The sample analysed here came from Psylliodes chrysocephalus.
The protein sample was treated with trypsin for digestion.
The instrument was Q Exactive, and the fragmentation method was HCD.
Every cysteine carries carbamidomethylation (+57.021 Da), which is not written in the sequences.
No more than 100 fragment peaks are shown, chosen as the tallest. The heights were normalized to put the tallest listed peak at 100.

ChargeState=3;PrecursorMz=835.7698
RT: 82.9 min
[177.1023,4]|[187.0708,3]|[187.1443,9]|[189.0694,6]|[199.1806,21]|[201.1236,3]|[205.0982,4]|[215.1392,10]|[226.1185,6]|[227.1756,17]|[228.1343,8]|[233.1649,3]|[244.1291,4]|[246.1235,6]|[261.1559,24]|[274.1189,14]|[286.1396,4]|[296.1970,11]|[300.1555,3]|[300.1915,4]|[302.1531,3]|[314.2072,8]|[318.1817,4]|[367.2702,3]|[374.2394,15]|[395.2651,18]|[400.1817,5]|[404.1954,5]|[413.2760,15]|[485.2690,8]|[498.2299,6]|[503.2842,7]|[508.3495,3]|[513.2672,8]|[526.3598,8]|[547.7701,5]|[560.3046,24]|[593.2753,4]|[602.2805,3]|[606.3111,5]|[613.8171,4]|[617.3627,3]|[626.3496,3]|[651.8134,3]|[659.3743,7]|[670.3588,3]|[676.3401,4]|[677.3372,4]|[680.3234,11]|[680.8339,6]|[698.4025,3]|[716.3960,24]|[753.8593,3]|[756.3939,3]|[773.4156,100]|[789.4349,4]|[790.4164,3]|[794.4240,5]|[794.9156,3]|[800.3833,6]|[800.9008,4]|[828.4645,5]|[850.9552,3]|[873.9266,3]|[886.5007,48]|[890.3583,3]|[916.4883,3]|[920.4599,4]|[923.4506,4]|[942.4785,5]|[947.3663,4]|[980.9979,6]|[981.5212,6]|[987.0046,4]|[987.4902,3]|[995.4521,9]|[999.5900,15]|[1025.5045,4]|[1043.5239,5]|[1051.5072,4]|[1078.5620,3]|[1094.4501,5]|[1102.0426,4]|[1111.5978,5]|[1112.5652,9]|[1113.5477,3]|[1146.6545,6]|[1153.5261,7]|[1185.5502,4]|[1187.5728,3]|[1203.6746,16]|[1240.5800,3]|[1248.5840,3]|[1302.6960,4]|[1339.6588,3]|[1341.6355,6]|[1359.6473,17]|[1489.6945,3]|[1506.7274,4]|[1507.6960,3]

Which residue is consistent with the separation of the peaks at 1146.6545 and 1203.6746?
The spacing comes out at 57.0201. That corresponds to glycine (G), residue mass 57.0215.

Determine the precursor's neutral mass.
It comes to 2504.288 Da, via (m/z − 1.00728) × 3.

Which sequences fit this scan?
LISVIGDEDTCVGFLLGGVGEINK (99%)

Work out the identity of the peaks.
177.1023 → int. GF-CO
187.0708 → int. GE
199.1806 → a2
201.1236 → int. IS
205.0982 → int. GF
227.1756 → b2
228.1343 → int. IN
244.1291 → y2-NH3
261.1559 → y2
286.1396 → int. IGD
296.1970 → b3-H2O
300.1555 → int. GEI
300.1915 → int. ISV
314.2072 → b3
318.1817 → int. GFL
374.2394 → y3
395.2651 → b4-H2O
413.2760 → b4
485.2690 → y4-H2O
503.2842 → y4
508.3495 → b5-H2O
526.3598 → b5
560.3046 → y5
659.3743 → y6
698.4025 → b7
716.3960 → y7
756.3939 → y8-NH3
773.4156 → y8
886.5007 → y9
942.4785 → b9
999.5900 → y10
1043.5239 → b10
1146.6545 → y11
1185.5502 → b11-H2O
1203.6746 → y12
1341.6355 → b13-H2O
1359.6473 → b13
1506.7274 → b14

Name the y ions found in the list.
y2, y3, y4, y5, y6, y7, y8, y9, y10, y11 and y12.

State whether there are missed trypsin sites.
None were missed.

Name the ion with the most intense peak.
The peak at m/z 773.4156 is y8: the last 8 residues (GGVGEINK), charge 1+.